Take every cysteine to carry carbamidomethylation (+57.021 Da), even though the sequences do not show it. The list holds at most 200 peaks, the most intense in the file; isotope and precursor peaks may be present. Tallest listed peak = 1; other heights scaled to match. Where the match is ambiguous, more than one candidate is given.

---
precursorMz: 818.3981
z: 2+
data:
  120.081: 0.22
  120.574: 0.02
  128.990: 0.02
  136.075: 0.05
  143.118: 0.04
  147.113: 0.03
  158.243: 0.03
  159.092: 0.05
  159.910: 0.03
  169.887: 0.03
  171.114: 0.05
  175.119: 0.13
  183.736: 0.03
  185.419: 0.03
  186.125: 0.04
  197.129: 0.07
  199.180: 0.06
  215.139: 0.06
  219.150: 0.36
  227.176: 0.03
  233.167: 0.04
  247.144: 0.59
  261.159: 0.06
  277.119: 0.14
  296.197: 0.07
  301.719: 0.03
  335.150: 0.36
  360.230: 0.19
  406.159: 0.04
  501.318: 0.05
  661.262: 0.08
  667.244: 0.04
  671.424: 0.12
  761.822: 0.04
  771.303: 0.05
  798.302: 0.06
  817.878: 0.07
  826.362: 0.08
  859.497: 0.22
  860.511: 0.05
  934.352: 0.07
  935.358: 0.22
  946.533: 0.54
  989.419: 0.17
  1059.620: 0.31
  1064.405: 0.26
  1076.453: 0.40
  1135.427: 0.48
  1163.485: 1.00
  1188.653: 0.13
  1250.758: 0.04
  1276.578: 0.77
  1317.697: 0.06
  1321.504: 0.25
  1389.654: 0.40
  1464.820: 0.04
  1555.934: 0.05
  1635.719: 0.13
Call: VFILSSYYEETER (0.99)
Modifications: none
Elemental formula: C75H110N16O25
Calculated mass: 1634.7828 Da
Precursor error: -0.7 ppm
Share of listed intensity explained: 50%
Protein: Acyl-coenzyme A oxidase (LOC113496444, A0A7E5VT76)
Location: 537-549
Taxon: Trichoplusia ni
Observed mass: 1634.782 Da
Matched peaks:
| m/z | ion |
|---|---|
| 120.081 | immonium F |
| 136.075 | immonium Y |
| 175.119 | y1 |
| 199.180 | int IL-CO |
| 219.150 | a2 |
| 227.176 | int IL |
| 233.167 | int FI-CO |
| 247.144 | b2 |
| 261.159 | int FI |
| 360.230 | b3 |
| 826.362 | y6 |
| 989.419 | y7 |
| 1076.453 | y8 |
| 1163.485 | y9 |
| 1276.578 | y10 |
| 1389.654 | y11 |

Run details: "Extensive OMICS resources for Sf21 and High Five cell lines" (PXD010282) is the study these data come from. Organisms in this study: Spodoptera frugiperda and Trichoplusia ni. Experimental condition: strain: High Five; material: cells; extract: tryptic peptides, high pH reversed-phase prefractionated; method: MaxQuant Andromeda peak list, HCD FTMS. The peptides result from digestion with trypsin. Where isotope peaks gave a fragment's charge, it was converted to its singly charged m/z.